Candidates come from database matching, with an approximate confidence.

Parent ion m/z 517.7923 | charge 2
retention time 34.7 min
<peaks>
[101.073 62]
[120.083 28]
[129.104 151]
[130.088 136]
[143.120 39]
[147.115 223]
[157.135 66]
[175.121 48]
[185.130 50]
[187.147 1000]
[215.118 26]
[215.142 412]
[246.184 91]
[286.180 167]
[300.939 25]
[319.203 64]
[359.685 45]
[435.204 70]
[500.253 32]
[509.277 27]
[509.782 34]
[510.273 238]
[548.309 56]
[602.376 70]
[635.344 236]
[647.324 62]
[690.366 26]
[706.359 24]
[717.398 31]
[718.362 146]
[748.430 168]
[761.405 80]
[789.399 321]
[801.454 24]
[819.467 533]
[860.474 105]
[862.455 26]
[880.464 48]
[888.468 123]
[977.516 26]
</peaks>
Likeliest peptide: RDEVFAAVK
Reliability: confident
Chemical formula: C46H75N13O14
Calculated mass: 1033.5556 Da
Precursor mass error: +13.9 ppm
Cleavages seen: 5 of 8
Protein's organism: Leuconostoc gelidum
Precursor neutral mass: 1033.570 Da
Stretches of unproven order: R1-V4
Fragment assignments: b7 789.399 | y1 147.115 | y1-18 129.104 | b6 718.362 | y1-17 130.088 | b8 888.468 | a8 860.474 | y2 246.184 | a7 761.405 | b5 647.324 | b6^2+ 359.685 | b4 500.253 | imm(F) 120.083 | parent-17^2+ 509.277 | a6 690.366
Likely co-fragmented peptide: TLALSTQTAK (2+), giving b2 215.142 | b3 286.180 | y3 319.203 | y5 548.309 | y6 635.344 | y7 748.430 | y8 819.467

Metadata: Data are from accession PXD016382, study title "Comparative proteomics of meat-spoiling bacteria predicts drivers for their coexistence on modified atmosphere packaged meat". Five meat-spoiling bacteria (Brochothrix thermosphacta and four lactic acid bacteria of the genera Carnobacterium and Leuconostoc) were grown in a meat simulation medium under constant aeration with air, 100% N2, 30% CO2/70% O2 or 30% CO2/70% N2. The study asks how oxygen and carbon dioxide reshape each species' proteome, using label-free quantitative proteomics of exponential-phase cells from triplicate cultures. The sample: material: bacterial cells; medium: meat simulation medium; time: exponential growth phase. Proteins were cut into peptides with trypsin. Setup: Q Exactive HF-X, HCD.